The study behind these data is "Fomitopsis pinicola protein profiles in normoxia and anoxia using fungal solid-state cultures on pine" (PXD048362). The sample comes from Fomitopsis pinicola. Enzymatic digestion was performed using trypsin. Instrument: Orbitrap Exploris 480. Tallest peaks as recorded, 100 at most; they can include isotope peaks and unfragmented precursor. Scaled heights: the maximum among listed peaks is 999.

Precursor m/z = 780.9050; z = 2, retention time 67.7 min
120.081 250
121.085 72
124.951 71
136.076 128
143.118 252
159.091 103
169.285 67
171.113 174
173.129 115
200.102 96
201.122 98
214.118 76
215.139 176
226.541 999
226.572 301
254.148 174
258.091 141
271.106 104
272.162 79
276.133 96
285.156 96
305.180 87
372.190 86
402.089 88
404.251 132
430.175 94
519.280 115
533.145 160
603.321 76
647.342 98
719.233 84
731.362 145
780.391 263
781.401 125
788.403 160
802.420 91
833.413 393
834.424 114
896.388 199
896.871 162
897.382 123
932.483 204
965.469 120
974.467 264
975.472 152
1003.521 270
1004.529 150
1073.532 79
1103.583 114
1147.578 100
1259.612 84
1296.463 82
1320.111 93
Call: GINSSVAVWQDVTGK
Match probability: 99%
Other candidates: none
PTMs: none
Calculated mass: 1559.7944 Da
Error: +0.7 ppm
Intensity explained: 30%
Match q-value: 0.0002
Precursor neutral mass: 1559.795 Da
Residues the ladder does not order: G1-I2, S5-V6, T13-K15
Annotated peaks:
833.41: y7
1003.52: y9
143.12: a2
932.48: y8
171.11: b2
1004.53: y9 13C
404.25: y4
519.28: y5
834.42: y7 13C
159.09: immonium W
647.34: y6
285.16: b3
430.18: int(WQD)
305.18: y3
372.19: b4
1259.61: y12-NH3